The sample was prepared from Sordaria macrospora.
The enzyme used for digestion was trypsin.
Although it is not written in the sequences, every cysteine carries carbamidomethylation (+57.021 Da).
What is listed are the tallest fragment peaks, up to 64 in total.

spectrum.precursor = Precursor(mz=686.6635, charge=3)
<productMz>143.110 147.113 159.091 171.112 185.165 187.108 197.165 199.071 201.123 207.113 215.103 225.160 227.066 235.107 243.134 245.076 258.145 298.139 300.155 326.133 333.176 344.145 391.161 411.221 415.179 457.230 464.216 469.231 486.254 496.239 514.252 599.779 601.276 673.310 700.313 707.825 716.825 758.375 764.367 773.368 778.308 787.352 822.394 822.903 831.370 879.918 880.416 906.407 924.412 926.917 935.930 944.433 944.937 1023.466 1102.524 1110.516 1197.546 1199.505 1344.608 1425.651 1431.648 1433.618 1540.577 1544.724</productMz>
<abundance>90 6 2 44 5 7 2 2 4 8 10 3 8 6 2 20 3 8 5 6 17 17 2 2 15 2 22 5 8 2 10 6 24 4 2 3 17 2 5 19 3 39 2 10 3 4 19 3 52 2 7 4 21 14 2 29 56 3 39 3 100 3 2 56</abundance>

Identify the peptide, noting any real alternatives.
#1 GLEDVISFSSVHWHMGEK | 0.99

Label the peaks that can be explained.
147.113 y1+; 159.091 W immonium; 171.112 b2+; 187.108 int(SV); 201.123 int(IS); 207.113 int(SF-CO); 215.103 int(DV); 227.066 int(ED-H2O); 235.107 int(SF); 243.134 int(LE); 245.076 int(ED); 258.145 y2-H2O+; 300.155 b3+; 326.133 int(EDV-H2O); 333.176 y3+; 344.145 int(EDV); 415.179 b4+; 457.230 int(LEDV); 464.216 y4+; 486.254 a5+; 496.239 b5-H2O+; 514.252 b5+; 601.276 y5+; 707.825 y12-NH3++; 764.367 y13-NH3++; 787.352 y6+; 822.394 y14++; 879.918 y15++; 906.407 y7-H2O+; 924.412 y7+; 935.930 y16-NH3++; 944.433 y16++; 1023.466 y8+; 1110.516 y9+; 1197.546 y10+; 1344.608 y11+; 1431.648 y12+; 1544.724 y13+

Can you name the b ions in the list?
b2, b3, b4 and b5.

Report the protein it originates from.
Glutathione S-transferase omega-like 2 (SMACR_01776, A0A8S9A670), residues 146 to 163.